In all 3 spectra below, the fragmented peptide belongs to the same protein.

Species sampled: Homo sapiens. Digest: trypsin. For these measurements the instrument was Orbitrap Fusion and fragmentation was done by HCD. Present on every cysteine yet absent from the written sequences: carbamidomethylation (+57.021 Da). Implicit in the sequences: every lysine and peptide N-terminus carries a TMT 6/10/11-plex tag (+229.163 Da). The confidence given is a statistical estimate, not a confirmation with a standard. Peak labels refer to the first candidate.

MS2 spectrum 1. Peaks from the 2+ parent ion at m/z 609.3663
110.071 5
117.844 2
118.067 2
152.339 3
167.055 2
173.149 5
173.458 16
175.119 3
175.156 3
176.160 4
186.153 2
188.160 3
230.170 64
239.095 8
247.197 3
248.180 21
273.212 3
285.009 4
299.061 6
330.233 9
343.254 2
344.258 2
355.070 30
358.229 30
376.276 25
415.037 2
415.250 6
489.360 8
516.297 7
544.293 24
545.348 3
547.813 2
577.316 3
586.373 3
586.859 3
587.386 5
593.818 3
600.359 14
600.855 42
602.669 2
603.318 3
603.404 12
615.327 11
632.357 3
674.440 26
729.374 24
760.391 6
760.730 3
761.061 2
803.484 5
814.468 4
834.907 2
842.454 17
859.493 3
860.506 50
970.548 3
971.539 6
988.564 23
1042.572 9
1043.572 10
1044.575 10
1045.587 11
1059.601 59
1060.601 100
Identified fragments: {"230.170": "cleaved tag", "330.233": "a1", "358.229": "b1", "376.276": "y1", "415.250": "b2", "489.360": "y2", "516.297": "a3", "544.293": "b3", "586.373": "y3-NH3", "600.359": "precursor-H2O²⁺", "600.855": "precursor-NH3²⁺", "603.404": "y3", "615.327": "b4", "674.440": "y4", "729.374": "b5", "803.484": "y5", "814.468": "a6", "842.454": "b6", "860.506": "y6"}
Peptide: QGEANLK
Conf.: 0.99
Alternative assignments: none in contention

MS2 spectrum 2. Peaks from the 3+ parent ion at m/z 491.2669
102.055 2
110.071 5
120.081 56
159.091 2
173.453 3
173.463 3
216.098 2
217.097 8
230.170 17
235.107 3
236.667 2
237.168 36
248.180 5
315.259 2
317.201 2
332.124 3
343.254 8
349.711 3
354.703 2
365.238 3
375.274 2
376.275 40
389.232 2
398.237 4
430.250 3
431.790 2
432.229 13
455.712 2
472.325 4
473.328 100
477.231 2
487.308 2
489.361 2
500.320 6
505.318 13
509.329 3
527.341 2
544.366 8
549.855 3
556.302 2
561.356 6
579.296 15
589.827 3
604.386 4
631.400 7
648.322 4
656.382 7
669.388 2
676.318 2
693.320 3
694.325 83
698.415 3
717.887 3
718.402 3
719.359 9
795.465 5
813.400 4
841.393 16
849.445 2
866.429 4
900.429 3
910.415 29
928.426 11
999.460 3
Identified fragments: {"120.081": "imm F", "217.097": "internal-FS-H2O", "230.170": "cleaved tag", "235.107": "internal-FS", "237.168": "y2²⁺", "317.201": "b1", "376.275": "y1", "432.229": "b2", "473.328": "y2", "527.341": "y3-NH3", "544.366": "y3", "579.296": "b3", "631.400": "y4", "676.318": "b4-H2O", "694.325": "b4", "813.400": "a5", "841.393": "b5", "900.429": "a6", "910.415": "b6-H2O", "928.426": "b6", "999.460": "b7"}
Peptide: SDFDFSAPK
Conf.: 0.99
Alternative assignments: none in contention
Probably co-isolated: EGMTAFVEK, 3+, precursor 490.61. Ions: y2 505.318, y3 604.386, b4 648.322, b5 719.359, b6 866.429

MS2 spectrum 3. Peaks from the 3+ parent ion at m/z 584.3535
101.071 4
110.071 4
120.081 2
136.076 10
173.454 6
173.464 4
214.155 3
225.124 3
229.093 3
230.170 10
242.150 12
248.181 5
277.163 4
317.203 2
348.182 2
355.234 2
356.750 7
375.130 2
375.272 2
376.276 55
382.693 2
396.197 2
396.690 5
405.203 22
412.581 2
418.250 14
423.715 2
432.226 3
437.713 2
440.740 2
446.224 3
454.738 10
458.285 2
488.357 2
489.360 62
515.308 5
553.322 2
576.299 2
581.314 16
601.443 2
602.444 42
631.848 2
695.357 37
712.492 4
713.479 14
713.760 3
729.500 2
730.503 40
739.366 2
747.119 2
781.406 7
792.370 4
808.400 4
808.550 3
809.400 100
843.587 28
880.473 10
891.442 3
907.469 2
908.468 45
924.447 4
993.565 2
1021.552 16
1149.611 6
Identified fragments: {"101.071": "imm Q", "136.076": "imm Y", "214.155": "internal-LQ-CO", "229.093": "internal-NN", "230.170": "cleaved tag", "242.150": "internal-LQ", "317.203": "b1", "355.234": "internal-LQL", "376.276": "y1", "418.250": "b2", "489.360": "y2", "553.322": "a3", "581.314": "b3", "602.444": "y3", "695.357": "b4", "712.492": "y4-H2O", "713.479": "y4-NH3", "730.503": "y4", "781.406": "a5", "792.370": "b5-NH3", "809.400": "b5", "843.587": "y5", "880.473": "a6", "891.442": "b6-NH3", "908.468": "b6", "1021.552": "b7", "1149.611": "b8"}
Peptide: STYNNVLQLIK
Conf.: 0.99
Alternative assignments: none in contention

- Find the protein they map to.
  Intermembrane lipid transfer protein VPS13A (VPS13A, Q96RL7).